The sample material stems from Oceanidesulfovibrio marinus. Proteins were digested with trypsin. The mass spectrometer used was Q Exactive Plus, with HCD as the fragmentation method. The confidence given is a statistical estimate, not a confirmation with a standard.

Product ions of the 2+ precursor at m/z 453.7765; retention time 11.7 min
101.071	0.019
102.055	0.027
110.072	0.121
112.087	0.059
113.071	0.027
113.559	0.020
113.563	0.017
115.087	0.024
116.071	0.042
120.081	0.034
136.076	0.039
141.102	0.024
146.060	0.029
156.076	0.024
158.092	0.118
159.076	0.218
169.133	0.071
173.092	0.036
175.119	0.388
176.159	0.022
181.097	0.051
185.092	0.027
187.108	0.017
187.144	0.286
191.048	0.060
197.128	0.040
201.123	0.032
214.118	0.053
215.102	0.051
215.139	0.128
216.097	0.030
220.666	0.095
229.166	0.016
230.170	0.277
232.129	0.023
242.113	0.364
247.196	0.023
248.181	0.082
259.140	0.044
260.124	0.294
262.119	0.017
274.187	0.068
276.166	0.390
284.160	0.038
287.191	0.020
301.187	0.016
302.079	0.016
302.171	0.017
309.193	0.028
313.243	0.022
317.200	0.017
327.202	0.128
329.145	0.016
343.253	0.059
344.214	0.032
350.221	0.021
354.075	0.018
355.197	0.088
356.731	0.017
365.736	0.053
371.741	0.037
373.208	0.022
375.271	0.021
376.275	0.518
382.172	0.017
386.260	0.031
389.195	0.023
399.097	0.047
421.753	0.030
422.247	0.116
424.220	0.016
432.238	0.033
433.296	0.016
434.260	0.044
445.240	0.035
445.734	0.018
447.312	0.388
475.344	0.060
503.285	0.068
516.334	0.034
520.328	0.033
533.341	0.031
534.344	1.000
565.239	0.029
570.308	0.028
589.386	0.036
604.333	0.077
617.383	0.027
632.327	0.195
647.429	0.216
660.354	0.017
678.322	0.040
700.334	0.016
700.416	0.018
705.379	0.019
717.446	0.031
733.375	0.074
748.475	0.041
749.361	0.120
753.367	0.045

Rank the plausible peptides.
  SATLSAK[TMT6plex]: very likely, 95%

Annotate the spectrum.
376.275 y1
447.312 y2
534.344 y3
647.429 y4
748.475 y5
159.076 b2
260.124 b3
373.208 b4
516.334 y3-H2O
365.736 y5-H2O(2+)
242.113 b3-H2O
355.197 b4-H2O
232.129 a3
173.092 int(AT)
187.144 int(TL-CO)
197.128 int(TL-H2O)
201.123 int(LS)
215.139 int(TL)
284.160 int(TLS-H2O)
302.171 int(TLS)
230.170 whole tag

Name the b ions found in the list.
b2, b3 and b4.

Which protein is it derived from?
Serine/threonine protein kinase (E8L03_11370, A0ABX6NGU4), residues 58 to 64.